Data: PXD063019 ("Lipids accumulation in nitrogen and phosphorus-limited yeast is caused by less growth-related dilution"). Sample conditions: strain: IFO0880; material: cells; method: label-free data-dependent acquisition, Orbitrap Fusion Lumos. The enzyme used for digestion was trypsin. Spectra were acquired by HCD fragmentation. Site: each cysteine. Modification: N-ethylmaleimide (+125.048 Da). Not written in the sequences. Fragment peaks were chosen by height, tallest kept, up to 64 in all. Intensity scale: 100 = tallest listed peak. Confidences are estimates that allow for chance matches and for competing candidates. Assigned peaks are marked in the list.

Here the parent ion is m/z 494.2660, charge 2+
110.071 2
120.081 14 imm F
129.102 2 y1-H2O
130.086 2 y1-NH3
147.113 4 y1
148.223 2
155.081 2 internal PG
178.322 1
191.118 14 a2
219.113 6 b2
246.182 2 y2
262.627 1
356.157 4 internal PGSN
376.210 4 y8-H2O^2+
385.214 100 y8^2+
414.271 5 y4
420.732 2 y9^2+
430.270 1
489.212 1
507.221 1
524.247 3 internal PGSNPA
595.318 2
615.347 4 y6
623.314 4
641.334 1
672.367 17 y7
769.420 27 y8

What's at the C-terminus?
Lysine, K.

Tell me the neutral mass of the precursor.
It is 986.517 Da, since (m/z − 1.00728) × 2 gives that value.

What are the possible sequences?
FAPGSNPAVK (0.99)

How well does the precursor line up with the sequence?
From the calculated m/z, 494.2665, an error of -1.1 ppm follows.

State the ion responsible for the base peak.
That peak, m/z 385.214, is y8^2+: the last 8 residues (PGSNPAVK), charge 2+.

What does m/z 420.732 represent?
The signal at m/z 420.732 corresponds to y9^2+, namely the last 9 residues (APGSNPAVK), charge 2+.